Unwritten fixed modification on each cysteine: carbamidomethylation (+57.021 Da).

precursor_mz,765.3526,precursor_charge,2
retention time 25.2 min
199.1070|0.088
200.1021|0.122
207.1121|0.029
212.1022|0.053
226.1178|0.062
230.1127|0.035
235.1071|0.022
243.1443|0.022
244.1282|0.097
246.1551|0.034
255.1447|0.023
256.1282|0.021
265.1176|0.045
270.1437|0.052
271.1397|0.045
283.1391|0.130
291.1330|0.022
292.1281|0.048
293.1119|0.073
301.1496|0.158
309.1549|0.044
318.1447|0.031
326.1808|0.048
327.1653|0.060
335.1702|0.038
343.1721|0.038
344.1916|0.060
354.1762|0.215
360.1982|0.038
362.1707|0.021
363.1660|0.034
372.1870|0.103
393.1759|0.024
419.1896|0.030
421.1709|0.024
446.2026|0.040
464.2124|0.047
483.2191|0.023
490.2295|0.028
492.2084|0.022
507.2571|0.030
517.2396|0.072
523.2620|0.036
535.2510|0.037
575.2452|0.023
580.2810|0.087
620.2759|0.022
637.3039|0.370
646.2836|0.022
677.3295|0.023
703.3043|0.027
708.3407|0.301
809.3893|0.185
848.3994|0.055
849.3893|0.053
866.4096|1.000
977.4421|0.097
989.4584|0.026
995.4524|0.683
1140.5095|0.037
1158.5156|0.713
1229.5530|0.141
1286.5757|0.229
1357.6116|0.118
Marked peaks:
- 246.1551: y2 +AR
- 360.1982: y3 +N
- 523.2620: y4 +Y
- 580.2810: y5 +G
- 637.3039: y6 +G
- 708.3407: y7 +A
- 809.3893: y8 +T
- 866.4096: y9 +G
- 995.4524: y10 +E
- 1158.5156: y11 +Y
- 1229.5530: y12 +A
- 1286.5757: y13 +G
- 1357.6116: y14 +A
- 244.1282: b3 +TAA
- 301.1496: b4 +G
- 372.1870: b5 +A
- 535.2510: b6 +Y
- 343.1721: y3-NH3
- 620.2759: y6-NH3
- 848.3994: y9-H2O
- 849.3893: y9-NH3
- 977.4421: y10-H2O
- 1140.5095: y11-H2O
- 226.1178: b3-H2O
- 283.1391: b4-H2O
- 354.1762: b5-H2O
- 517.2396: b6-H2O
- 646.2836: b7-H2O
- 703.3043: b8-H2O
- 344.1916: a5
- 507.2571: a6
- 200.1021: internal AAG
- 207.1121: internal AY-CO
- 212.1022: internal GTA-H2O
- 230.1127: internal GTA
- 235.1071: internal AY
- 265.1176: internal YE-CO
- 271.1397: internal AAGA
- 292.1281: internal GAY
- 293.1119: internal YE
- 363.1660: internal AGAY
- 421.1709: internal GAYE
Peptide call: TAAGAYEGTAGGYNAR
Estimated probability: 0.99
Formula: C64H96N20O24
Precursor error: +0.0 ppm
Share of listed intensity explained: 88%
Backbone bonds with an ion: 13 of 15
Protein match: Acid phosphatase-like protein (CTHT_0038450, G0S8K9)
Residues: 81-96
Organism: Chaetomium thermophilum
Order taken from the database: T1-A2, A15-R16

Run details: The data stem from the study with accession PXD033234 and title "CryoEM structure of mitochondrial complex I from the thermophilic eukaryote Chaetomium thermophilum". organism=Thermochaetoides thermophila. Sample details: material: purified mitochondrial complex I. The sample was digested using trypsin. The instrument was Orbitrap Fusion Lumos, and the fragmentation method was HCD.